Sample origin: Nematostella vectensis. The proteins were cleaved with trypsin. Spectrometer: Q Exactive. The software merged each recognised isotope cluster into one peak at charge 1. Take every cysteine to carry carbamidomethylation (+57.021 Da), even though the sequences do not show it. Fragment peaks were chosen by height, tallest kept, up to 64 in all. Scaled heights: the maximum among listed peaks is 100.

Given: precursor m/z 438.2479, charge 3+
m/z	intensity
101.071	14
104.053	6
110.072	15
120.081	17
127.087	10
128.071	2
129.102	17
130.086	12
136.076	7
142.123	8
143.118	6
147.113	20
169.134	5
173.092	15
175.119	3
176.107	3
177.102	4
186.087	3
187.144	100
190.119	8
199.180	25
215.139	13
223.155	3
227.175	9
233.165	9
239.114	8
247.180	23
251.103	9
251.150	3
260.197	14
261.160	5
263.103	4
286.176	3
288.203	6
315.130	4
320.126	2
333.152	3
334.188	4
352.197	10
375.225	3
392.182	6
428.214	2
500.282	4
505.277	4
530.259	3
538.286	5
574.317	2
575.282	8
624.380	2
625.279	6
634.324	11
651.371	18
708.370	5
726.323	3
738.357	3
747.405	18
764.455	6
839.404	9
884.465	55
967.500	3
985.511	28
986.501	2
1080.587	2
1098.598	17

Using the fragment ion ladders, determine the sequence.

Precursor m/z 438.2479, charge 3+, neutral mass 1311.722 Da.

For the y series, read from the C-terminus and start from water plus a proton (19.018):
y1 147.113: +128.095 = K
y2 260.197: +113.084 = L/I
y4 505.277: +245.080 = possibly M + N (order not shown)
y5 634.324: +129.047 = E
y6 747.405: +113.081 = L/I
y7 884.465: +137.060 = H
y8 985.511: +101.046 = T
y9 1098.598: +113.087 = L/I
What is left from the last y ion to MH+: 214.13 = possibly L/I + T (order not shown)

Partial sequence: [214.13]LTHLE[245.080]LK. Mass does not tell L from I, so L stands for either.

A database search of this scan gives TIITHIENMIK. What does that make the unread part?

214.13 Da is TI, whose residues add up to 214.132.
245.080 Da is NM, whose residues add up to 245.083.
Total: 1311.722 Da calculated, 1311.722 Da from the precursor.

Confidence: secure, 99%
Fragment matches:
mz,ion
104.053,imm(M)
110.072,imm(H)
129.102,y1-H2O
130.086,y1-NH3
147.113,y1
187.144,a2
199.180,int II-CO
215.139,b2
223.155,int HI-CO
227.175,int II
239.114,int TH
251.150,int HI
260.197,y2
334.188,int ITH-H2O
352.197,int ITH
505.277,y4
634.324,y5
747.405,y6
884.465,y7
967.500,y8-H2O
985.511,y8
1080.587,y9-H2O
1098.598,y9